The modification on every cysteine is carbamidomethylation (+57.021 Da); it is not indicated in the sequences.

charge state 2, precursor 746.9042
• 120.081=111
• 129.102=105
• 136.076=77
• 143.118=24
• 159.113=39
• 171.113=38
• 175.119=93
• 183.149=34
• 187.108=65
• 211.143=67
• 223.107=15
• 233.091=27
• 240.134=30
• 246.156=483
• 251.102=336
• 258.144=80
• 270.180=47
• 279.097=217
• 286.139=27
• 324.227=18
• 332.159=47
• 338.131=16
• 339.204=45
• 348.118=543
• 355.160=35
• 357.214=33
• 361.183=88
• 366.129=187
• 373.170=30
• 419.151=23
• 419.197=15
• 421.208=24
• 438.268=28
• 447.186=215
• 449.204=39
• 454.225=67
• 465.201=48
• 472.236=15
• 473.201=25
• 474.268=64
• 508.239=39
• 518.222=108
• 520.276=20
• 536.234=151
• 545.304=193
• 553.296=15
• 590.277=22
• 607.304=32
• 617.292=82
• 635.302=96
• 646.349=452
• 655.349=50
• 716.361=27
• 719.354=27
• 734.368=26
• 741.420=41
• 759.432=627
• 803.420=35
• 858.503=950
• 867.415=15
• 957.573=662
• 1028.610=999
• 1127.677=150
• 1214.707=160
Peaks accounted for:
  136.076 immonium Y
  143.118 int VA-CO
  159.113 int SV-CO
  171.113 int VA
  175.119 y1
  187.108 int SV
  240.134 int SVA-H2O
  246.156 y2
  251.102 a2
  258.144 int SVA
  270.180 int VAV
  279.097 b2
  338.131 a3
  348.118 b3-H2O
  357.214 int SVAV
  361.183 y3
  366.129 b3
  421.208 int YSVA
  447.186 b4-H2O
  465.201 b4
  474.268 y4
  508.239 a5
  518.222 b5-H2O
  536.234 b5
  545.304 y5
  607.304 a6
  617.292 b6-H2O
  635.302 b6
  646.349 y6
  716.361 b7-H2O
  734.368 b7
  741.420 y7-H2O
  759.432 y7
  858.503 y8
  957.573 y9
  1028.610 y10
  1127.677 y11
  1214.707 y12
Sequence: DYSVAVVLTALDAR
Confidence: almost certain
Formula: C66H109N17O22
Theoretical neutral mass: 1491.7933 Da
Share of listed intensity explained: 89%
Backbone bonds with an ion: 12 of 13
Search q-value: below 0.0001
From protein: Uncharacterized protein (SMACR_06173, A0A8S8ZRD5)
Residues: 57-70
Species: Sordaria macrospora
Measured neutral mass: 1491.794 Da
Residues whose order the peaks leave open: D1-Y2

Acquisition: Sample species: Sordaria macrospora. Sample details: strain: R19027 (wild type); genotype: wild type; genome: PRJNA391581; material: mycelium; time: 7 days; medium: BMM liquid medium; method: trypsin digestion, pH 8. Digestion was done with trypsin.